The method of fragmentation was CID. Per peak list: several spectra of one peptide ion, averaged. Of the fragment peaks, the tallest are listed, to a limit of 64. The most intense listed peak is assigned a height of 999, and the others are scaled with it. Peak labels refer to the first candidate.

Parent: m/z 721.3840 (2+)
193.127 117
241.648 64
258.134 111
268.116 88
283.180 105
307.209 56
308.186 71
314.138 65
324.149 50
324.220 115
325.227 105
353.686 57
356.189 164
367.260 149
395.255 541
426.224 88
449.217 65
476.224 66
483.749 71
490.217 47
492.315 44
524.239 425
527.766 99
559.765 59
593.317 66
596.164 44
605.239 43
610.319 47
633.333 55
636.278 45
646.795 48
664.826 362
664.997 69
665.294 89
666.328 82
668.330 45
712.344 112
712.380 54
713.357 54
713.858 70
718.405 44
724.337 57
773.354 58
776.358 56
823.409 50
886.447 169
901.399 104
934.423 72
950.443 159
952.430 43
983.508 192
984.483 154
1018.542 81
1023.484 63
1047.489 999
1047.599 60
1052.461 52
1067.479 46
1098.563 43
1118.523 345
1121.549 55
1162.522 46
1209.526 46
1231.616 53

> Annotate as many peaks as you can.
724.34: y6+
950.44: y8+
1047.49: y9+
524.24: y9++
1118.52: y10+
559.77: y10++
1231.62: y11+
664.83: y12++
324.22: b3+
395.26: b4+
492.32: b5+
718.41: b7+
258.13: y2-H2O+
353.69: y6-H2O++
886.45: y8-CH4SO+
527.77: y10-CH4SO++
193.13: b2-H2O+
367.26: a4+
712.38: p-H2O++
324.15: int. PPE

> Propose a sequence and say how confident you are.
LPIAPPETM[+15.9949]TVEK
Probability: 99%
Also possible: none in contention

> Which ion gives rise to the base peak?
m/z 1047.489 is identified as y9+, representing the last 9 residues (PPETMTVEK), charge 1+.